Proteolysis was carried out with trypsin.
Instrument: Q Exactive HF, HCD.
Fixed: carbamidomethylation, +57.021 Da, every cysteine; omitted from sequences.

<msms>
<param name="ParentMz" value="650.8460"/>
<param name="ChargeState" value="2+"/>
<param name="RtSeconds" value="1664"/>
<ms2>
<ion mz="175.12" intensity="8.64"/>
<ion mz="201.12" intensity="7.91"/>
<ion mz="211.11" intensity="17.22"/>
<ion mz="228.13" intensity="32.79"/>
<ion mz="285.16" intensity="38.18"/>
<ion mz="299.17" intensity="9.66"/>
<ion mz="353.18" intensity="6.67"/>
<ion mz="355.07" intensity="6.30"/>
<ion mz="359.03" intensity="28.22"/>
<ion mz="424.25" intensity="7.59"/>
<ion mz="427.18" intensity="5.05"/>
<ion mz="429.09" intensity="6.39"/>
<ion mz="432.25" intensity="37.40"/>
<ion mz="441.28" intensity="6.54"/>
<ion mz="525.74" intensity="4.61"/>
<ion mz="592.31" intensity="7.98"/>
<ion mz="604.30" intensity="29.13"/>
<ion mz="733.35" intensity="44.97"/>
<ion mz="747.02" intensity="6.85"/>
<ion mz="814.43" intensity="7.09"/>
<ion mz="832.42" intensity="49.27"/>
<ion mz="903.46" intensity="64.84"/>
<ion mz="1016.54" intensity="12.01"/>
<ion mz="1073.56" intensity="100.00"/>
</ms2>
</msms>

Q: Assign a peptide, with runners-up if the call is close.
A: VQGLAVEGDIGSR
Confidence: 0.99
Also possible: none close

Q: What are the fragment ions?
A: {"175.12": "y1", "211.11": "b2-NH3", "228.13": "b2", "285.16": "b3", "299.17": "QGL internal", "432.25": "y4", "592.31": "y12-H2O++", "604.30": "y6", "733.35": "y7", "832.42": "y8", "903.46": "y9", "1016.54": "y10", "1073.56": "y11"}